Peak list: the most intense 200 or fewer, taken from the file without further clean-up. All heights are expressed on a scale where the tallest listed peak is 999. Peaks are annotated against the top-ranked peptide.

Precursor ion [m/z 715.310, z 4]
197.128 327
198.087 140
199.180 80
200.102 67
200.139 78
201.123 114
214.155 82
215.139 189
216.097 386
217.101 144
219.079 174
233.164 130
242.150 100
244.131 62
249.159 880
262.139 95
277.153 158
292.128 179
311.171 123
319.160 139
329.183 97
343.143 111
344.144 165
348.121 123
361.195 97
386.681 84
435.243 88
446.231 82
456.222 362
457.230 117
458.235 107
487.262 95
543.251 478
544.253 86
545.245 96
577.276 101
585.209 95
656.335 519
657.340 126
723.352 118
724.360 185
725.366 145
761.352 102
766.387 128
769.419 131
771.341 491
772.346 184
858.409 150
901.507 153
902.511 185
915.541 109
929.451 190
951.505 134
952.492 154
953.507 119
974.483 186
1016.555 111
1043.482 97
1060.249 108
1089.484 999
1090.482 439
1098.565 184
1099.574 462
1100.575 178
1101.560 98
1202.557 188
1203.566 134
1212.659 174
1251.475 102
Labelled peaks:
262.14 → y2+
319.16 → y3+
456.22 → y4+
543.25 → y5+
656.34 → y6+
769.42 → y7+
929.45 → y8+
1089.48 → y9+
545.25 → y9++
1202.56 → y10+
277.15 → b2+
244.13 → y2-H2O+
249.16 → a2+
544.25 → y5+ iso1
657.34 → y6+ iso1
1090.48 → y9+ iso1
1203.57 → y10+ iso1
Match: IYQLMDHSNMDC[Carbamidomethyl]FIC[Carbamidomethyl]C[Carbamidomethyl]ILSHGDK picked at isotope +1 (80%) or IYQ[Deamidated]LMDHSNMDC[Carbamidomethyl]FIC[Carbamidomethyl]C[Carbamidomethyl]ILSHGDK (5%) or IYQLMDHSN[Deamidated]MDC[Carbamidomethyl]FIC[Carbamidomethyl]C[Carbamidomethyl]ILSHGDK (5%)

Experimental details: Species of origin: Homo sapiens. Experimental condition: material: colon mucosa biopsy (sigmoid); clinical group: ulcerative colitis (non-inflamed tissue); method: nanoLC C18, Q Exactive Plus, positive DDA, label-free. Protease used: trypsin. How were the ions fragmented? By HCD.